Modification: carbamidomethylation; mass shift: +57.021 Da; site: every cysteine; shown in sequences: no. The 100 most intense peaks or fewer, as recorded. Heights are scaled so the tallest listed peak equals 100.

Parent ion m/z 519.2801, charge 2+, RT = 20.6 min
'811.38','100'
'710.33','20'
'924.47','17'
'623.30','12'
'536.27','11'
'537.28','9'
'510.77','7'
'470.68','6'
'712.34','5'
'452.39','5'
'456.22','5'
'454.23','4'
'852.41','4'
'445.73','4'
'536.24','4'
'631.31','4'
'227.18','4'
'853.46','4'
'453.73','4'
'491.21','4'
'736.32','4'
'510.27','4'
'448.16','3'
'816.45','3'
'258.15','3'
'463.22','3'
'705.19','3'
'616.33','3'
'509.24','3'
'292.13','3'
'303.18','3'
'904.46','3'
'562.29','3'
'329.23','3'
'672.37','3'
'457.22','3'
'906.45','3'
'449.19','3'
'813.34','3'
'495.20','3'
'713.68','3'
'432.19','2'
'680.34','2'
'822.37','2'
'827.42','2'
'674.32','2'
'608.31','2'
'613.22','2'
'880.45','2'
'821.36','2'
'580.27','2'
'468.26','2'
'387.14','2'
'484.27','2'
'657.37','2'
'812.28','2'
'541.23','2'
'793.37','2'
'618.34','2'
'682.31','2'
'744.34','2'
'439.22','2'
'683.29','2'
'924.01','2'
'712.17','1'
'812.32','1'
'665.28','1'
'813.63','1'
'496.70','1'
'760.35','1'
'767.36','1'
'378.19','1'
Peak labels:
- b2, 227.18
- y2-H2O, 258.15
- y3, 439.22
- y8-H2O²⁺, 453.73
- y8-NH3²⁺, 454.23
- b5-H2O, 484.27
- precursor-H2O²⁺, 510.27
- precursor-NH3²⁺, 510.77
- y4, 536.27
- y5, 623.30
- y6, 710.33
- y7-H2O, 793.37
- y7, 811.38
- y8-H2O, 906.45
- y8, 924.47
Top candidate: IITSSPYEK
P(correct): 99%
Chemical formula: C47H76N10O16; Calculated mass: 1036.5441 Da; Mass error: +1.5 ppm; Bond coverage: 6 of 8

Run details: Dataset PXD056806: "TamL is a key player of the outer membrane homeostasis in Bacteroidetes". Organism of origin: Flavobacterium johnsoniae. Sample conditions: medium: CYE medium. The digest was prepared with trypsin. Note that the instrument was timsTOF Pro.